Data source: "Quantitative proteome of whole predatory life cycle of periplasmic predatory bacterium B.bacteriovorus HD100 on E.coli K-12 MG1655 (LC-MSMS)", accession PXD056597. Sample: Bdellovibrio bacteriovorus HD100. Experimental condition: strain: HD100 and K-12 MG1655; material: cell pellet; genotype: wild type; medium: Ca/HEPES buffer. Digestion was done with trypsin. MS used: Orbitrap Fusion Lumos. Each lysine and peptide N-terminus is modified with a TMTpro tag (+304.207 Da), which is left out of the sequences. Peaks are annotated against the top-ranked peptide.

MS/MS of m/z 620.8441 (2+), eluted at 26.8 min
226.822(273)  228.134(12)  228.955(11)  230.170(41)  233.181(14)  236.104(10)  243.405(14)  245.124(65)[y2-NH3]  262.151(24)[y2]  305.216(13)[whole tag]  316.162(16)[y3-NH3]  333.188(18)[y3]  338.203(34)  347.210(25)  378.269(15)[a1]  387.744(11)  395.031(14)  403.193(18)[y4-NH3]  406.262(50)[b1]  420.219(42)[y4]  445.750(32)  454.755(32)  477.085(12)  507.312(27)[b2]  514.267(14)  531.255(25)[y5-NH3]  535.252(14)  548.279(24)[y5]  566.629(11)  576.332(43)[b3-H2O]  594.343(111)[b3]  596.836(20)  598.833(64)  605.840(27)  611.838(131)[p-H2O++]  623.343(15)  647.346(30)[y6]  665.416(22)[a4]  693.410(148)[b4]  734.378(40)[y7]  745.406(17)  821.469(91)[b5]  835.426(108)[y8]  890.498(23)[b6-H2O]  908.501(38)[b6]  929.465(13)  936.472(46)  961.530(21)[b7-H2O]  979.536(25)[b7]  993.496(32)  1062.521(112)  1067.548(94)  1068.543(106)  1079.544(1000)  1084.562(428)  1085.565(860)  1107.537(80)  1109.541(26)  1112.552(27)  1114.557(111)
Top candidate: TTSVQSASR, almost certain
Mods: only the fixed ones
Monoisotopic mass: 1239.6744 Da
Mass error: -0.6 ppm
Matched intensity: 24%
Protein match: Flagellar secretion chaperone FliS (fliS, Q6MQ70)
Residues: 11-19
Taxon: Bdellovibrio bacteriovorus
Residues whose order the peaks leave open: S8-R9